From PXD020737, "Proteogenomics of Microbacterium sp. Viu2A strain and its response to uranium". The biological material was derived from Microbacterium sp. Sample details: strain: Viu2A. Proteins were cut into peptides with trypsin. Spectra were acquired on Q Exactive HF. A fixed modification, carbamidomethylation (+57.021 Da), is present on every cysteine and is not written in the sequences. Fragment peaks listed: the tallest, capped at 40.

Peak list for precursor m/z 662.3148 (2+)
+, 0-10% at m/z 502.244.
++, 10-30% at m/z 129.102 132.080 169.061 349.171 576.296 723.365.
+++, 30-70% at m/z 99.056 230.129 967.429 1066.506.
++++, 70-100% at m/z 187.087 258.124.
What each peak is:
- y1-18, 129.102
- a2, 230.129
- b2, 258.124
- y3, 349.171
- y5-17, 502.244
- y6, 576.296
- y7, 723.365
- y9, 967.429
- y10, 1066.506
Match: AWVDEFGAVSDK
Reliability: highly likely, 90%
Mods: none | Calculated monoisotopic mass: 1322.6143 Da | Precursor error: +0.6 ppm | Backbone bonds with an ion: 5 of 11 | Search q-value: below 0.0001